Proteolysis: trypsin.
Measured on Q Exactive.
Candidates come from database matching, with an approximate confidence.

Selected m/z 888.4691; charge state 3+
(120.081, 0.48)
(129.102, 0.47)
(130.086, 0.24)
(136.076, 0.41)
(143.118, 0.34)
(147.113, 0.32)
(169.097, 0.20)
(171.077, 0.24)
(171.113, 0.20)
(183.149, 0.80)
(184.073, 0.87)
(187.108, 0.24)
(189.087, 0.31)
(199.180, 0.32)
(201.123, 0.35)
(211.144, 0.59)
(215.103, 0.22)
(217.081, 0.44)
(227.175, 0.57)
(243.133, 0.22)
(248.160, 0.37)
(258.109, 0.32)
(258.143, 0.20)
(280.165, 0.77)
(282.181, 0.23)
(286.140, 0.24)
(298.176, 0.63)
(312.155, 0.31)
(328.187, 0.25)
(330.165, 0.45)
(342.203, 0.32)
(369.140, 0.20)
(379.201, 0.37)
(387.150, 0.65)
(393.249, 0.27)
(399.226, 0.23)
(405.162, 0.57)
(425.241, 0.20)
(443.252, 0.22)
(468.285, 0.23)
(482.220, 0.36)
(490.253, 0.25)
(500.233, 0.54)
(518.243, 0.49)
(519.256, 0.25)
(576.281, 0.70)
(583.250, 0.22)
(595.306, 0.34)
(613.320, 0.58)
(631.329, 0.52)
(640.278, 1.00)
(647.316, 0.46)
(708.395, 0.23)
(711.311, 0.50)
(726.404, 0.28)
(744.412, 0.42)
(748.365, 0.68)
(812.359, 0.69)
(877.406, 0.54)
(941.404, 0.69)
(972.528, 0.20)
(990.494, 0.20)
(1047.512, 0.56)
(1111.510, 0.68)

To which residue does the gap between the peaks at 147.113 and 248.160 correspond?
They sit 101.047 apart, and that matches threonine (T) (residue mass 101.048).

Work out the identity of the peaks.
y1: 147.113
y2: 248.160
y3: 379.201
y5: 583.250
y6: 640.278
y7: 711.311
y8: 812.359
y9: 941.404
y11: 1111.510
b2: 189.087
b4: 405.162
b5: 518.243
b6: 631.329
b7: 744.412
b9: 972.528
y1-H2O: 129.102
y1-NH3: 130.086
y5-CH4SO: 519.256
y6-CH4SO: 576.281
y8-CH4SO: 748.365
y9-CH4SO: 877.406
y10-CH4SO: 990.494
y11-CH4SO: 1047.512
y13-H2O^2+: 647.316
b2-H2O: 171.077
b3-H2O: 258.109
b4-H2O: 387.150
b5-H2O: 500.233
b6-H2O: 613.320
b7-H2O: 726.404
a5: 490.253
internal VA-CO: 143.118
internal AP: 169.097
internal VA: 171.113
internal PL-CO: 183.149
internal DV-CO: 187.108
internal IL-CO: 199.180
internal LS: 201.123
internal PL: 211.144
internal DV: 215.103
internal SE: 217.081
internal IL: 227.175
internal EI: 243.133
internal SLG: 258.143
internal PLS-H2O: 280.165
internal APL: 282.181
internal DVA: 286.140
internal PLS: 298.176
internal SEI-H2O: 312.155
internal LDV: 328.187
internal SEI: 330.165
internal LLD: 342.203
internal LDVA: 399.226
internal SEIL: 443.252

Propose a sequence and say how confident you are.
#1 STSEILLLDVAPLSLGIETAGGM[+15.9949]MTK (prob. 95%)

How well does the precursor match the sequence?
Referenced to the computed m/z of 888.4676, the error is +1.7 ppm.

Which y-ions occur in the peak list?
y1, y2, y3, y5, y6, y7, y8, y9 and y11.

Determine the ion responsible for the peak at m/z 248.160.
The annotation at m/z 248.160 is y2, which stands for the last 2 residues (TK), charge 1+.

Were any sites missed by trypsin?
There are none.